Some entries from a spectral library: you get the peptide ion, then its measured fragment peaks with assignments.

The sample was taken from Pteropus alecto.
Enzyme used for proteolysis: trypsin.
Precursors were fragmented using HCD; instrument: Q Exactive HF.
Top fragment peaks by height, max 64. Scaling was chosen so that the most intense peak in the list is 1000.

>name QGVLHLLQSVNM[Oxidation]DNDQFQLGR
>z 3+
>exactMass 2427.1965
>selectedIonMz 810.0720
#m/z,Int.,label
101.071,231,a1
110.072,229,imm. H
120.081,351,imm. F
129.103,278,
130.086,242,
136.076,1000,
143.117,271,
144.077,304,
147.113,131,
155.118,120,
159.076,144,
159.091,104,
175.106,102,
175.119,232,y1
183.149,104,
185.092,146,
185.165,122,
198.087,120,
212.102,219,
212.140,115,
228.136,105,
230.149,223,
232.141,627,y2
242.113,254,
244.165,143,
251.150,143,
257.162,264,a3
260.124,192,
341.218,231,
345.223,414,y3
374.209,106,
382.232,162,
456.259,105,y4-NH3
470.771,124,
472.329,104,
473.283,221,y4
518.274,186,b5-NH3
620.354,267,y5
631.360,187,b6-NH3
648.386,104,b6
680.237,258,
706.439,356,
709.069,248,
713.700,233,
731.273,138,
744.445,162,b7-NH3
748.409,216,y6
761.462,134,b7
763.454,303,
794.364,157,
800.984,111,
801.999,133,
863.430,139,y7
890.536,122,
930.652,521,
959.533,122,b9-NH3
977.478,198,y8
1092.508,193,y9
1110.636,130,
1201.566,160,
1290.583,112,
1334.586,379,
1335.568,235,y11-H2O
1612.860,106,
P(correct): 0.99